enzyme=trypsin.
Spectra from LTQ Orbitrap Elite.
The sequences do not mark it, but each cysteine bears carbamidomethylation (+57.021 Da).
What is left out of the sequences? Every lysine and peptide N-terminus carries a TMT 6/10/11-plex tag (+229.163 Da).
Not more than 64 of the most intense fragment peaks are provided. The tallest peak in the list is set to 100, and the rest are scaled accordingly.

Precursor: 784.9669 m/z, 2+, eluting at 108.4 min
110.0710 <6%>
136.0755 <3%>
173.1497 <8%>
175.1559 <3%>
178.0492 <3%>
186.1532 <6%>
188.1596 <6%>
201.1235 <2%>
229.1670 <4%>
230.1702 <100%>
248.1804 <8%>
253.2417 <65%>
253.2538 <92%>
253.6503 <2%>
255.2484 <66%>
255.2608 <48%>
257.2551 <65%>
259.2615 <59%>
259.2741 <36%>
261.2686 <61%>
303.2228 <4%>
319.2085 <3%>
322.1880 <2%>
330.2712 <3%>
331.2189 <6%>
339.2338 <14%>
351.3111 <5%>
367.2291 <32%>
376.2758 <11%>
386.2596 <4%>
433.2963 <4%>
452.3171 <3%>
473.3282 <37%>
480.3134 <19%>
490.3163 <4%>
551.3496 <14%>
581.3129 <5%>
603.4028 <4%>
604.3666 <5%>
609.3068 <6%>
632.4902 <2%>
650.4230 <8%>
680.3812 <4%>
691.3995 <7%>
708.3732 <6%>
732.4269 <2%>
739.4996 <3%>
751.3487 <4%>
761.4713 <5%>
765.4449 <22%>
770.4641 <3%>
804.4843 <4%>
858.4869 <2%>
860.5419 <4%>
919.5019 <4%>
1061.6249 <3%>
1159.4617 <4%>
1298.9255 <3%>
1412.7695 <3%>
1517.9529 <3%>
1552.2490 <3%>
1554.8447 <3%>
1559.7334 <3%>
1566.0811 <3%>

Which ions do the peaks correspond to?
110.0710 (Imm-H) | 230.1702 (cleaved tag) | 339.2338 (a1) | 367.2291 (b1) | 376.2758 (y1) | 452.3171 (a2) | 473.3282 (y2) | 480.3134 (b2) | 551.3496 (b3) | 604.3666 (y3) | 650.4230 (b4) | 691.3995 (y4) | 765.4449 (b5) | 804.4843 (y5)

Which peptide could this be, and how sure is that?
HLAVDISMPK (0.99)

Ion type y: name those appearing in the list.
y1, y2, y3, y4 and y5.

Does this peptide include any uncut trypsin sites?
No, none.